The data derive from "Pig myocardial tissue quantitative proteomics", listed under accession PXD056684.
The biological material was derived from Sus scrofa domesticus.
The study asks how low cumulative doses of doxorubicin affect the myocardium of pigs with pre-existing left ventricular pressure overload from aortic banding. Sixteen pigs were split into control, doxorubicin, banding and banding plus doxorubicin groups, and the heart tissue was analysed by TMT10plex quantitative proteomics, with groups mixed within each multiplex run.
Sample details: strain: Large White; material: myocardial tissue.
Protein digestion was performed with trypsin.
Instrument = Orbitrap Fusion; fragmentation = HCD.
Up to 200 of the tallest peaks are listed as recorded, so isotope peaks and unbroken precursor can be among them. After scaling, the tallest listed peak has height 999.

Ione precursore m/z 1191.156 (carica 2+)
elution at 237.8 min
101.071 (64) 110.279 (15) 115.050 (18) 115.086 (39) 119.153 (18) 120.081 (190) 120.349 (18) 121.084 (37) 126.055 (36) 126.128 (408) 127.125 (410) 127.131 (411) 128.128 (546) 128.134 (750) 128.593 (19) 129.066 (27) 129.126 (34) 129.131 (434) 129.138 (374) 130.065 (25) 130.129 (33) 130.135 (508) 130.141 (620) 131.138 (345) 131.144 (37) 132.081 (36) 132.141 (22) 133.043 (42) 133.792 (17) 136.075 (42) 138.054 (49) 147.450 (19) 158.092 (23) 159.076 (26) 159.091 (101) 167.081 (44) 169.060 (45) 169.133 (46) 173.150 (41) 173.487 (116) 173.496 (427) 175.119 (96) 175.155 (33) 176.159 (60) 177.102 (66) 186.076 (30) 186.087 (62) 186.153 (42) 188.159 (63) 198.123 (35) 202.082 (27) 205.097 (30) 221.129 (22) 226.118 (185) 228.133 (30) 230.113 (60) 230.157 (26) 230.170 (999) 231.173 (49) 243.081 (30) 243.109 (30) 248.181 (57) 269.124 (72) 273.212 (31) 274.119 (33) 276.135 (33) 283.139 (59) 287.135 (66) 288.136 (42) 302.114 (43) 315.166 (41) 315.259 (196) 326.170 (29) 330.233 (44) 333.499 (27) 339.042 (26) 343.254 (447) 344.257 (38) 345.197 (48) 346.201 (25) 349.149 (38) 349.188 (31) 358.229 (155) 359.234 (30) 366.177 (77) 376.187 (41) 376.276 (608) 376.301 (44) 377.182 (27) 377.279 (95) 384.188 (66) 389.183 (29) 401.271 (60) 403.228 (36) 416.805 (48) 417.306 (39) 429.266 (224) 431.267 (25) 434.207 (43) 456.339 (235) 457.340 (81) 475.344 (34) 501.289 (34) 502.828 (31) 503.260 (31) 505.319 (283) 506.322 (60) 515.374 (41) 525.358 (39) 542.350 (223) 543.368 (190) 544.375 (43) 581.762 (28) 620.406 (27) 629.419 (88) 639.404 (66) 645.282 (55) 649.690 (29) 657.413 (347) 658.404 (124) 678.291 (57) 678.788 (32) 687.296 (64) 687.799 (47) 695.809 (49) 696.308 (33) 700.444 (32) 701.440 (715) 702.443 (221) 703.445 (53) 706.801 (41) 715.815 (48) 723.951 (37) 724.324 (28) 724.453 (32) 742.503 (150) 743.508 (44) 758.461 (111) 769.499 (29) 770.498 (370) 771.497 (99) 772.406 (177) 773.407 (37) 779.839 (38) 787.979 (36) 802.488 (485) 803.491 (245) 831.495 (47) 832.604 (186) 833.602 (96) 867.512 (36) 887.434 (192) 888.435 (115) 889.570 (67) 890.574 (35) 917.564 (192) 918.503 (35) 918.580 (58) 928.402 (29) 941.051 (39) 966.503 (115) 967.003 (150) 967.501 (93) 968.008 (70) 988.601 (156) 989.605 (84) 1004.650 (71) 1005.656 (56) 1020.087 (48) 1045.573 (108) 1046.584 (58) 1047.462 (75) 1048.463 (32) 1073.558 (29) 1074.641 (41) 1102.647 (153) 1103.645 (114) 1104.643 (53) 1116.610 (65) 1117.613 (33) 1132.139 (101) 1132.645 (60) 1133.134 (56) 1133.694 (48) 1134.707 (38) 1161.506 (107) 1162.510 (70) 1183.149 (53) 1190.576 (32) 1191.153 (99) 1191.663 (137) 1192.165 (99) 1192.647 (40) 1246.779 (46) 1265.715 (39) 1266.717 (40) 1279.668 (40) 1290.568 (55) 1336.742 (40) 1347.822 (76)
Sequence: [TMT6plex]-LLSNLFANYAGADTPVEK[TMT6plex]
How sure: 0.99
Formula: C103[13C]8H175N23[15N]2O32 | Monoisotopic mass: 2380.3044 Da | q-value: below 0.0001 | Observed mass: 2380.297 Da
Fragment assignments: 230.170 -> cleaved tag | 128.134 -> tag reporter | 701.440 -> y4 | 130.141 -> tag reporter | 376.276 -> y1 | 128.128 -> tag reporter | 130.135 -> tag reporter | 802.488 -> y5 | 343.254 -> b1 | 129.131 -> tag reporter | 127.131 -> tag reporter | 127.125 -> tag reporter | 126.128 -> tag reporter | 129.138 -> tag reporter | 770.498 -> b5 | 657.413 -> b4 | 131.138 -> tag reporter | 505.319 -> y2 | 803.491 -> y5 iso1 | 456.339 -> b2 | 702.443 -> y4 iso1 | 315.259 -> a1 | 917.564 -> b6 | 120.081 -> immonium F | 543.368 -> b3 | 988.601 -> b7 | 1102.647 -> b8 | 742.503 -> a5 | 1191.663 -> parent^2+ iso1 | 1103.645 -> b8 iso1 | 1045.573 -> y8 | 1192.165 -> parent^2+ iso2 | 1191.153 -> parent^2+ | 771.497 -> b5 iso1 | 377.279 -> y1 iso1 | 629.419 -> a4 | 989.605 -> b7 iso1 | 457.340 -> b2 iso1 | 889.570 -> a6 | 639.404 -> b4-18 | 1116.610 -> y9 | 101.071 -> AG-28 internal | 186.087 -> AN internal | 506.322 -> y2 iso1 | 1046.584 -> y8 iso1 | 1104.643 -> b8 iso2 | 703.445 -> y4 iso2 | 231.173 -> cleaved tag iso1 | 743.508 -> a5 iso1 | 544.375 -> b3 iso1 | 136.075 -> immonium Y | 515.374 -> a3 | 315.166 -> LSN internal | 1279.668 -> y10 | 1266.717 -> b9 iso1 | 1336.742 -> b10 | 1265.715 -> b9 | 525.358 -> b3-18 | 349.149 -> ANY internal | 344.257 -> b1 iso1 | 121.084 -> immonium F iso1 | 131.144 -> tag reporter | 890.574 -> a6 iso1 | 129.126 -> tag reporter | 1117.613 -> y9 iso1 | 130.129 -> tag reporter | 228.133 -> NL internal | 326.170 -> PVE internal | 129.066 -> AG internal | 202.082 -> SN internal | 158.092 -> AN-28 internal | 132.141 -> tag reporter iso1
Probably mixed in: [TMT6plex]-QAIDDDC[Carbamidomethyl]NQTGQMTAGFLDWPQGTFASQVTLEGDK[TMT6plex]VK[TMT6plex], charge 4, m/z 1190.59; its peaks: 429.266 -> b2 | 475.344 -> y2 | 542.350 -> b3 | 772.406 -> b5 | 832.604 -> y3 | 887.434 -> b6 | 1004.650 -> y5 | 1047.462 -> b7 | 1133.694 -> y6 | 1161.506 -> b8 | 1246.779 -> y7 | 1347.822 -> y8